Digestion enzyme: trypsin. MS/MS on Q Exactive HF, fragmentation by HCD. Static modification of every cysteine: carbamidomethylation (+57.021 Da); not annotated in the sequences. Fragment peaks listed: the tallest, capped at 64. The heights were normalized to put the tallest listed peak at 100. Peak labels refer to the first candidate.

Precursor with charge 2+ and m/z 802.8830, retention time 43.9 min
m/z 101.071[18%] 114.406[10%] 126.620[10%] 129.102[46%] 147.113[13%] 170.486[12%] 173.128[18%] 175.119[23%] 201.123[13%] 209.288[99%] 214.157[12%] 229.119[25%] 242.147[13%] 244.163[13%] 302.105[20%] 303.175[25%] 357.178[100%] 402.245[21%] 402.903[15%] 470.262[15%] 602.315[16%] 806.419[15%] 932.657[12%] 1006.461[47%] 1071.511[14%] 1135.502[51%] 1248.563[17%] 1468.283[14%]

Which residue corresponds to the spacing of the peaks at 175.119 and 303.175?
The two peaks differ by 128.056; this matches glutamine (Q), residue mass 128.059.

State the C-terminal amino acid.
Arginine (R).

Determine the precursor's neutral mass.
Mass (neutral) 1603.751 Da, computed as (m/z − 1.00728) × 2.

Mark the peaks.
175.119 → y_1
303.175 → y_2
402.245 → y_3
602.315 → y_5
1006.461 → y_8
1135.502 → y_9
229.119 → b_2
357.178 → b_3
470.262 → b_4
1071.511 → y_9-64
201.123 → a_2
214.157 → int QL-28
242.147 → int QL
101.071 → imm. Q

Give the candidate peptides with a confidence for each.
{"VEQLEQEM(+15.99)AEVQR": "firm"}

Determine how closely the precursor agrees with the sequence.
Computed m/z 802.8829, giving +0.2 ppm error.

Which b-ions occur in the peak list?
b2, b3 and b4.

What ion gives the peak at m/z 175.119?
At m/z 175.119: y_1, corresponding to the last residue (R), charge 1+.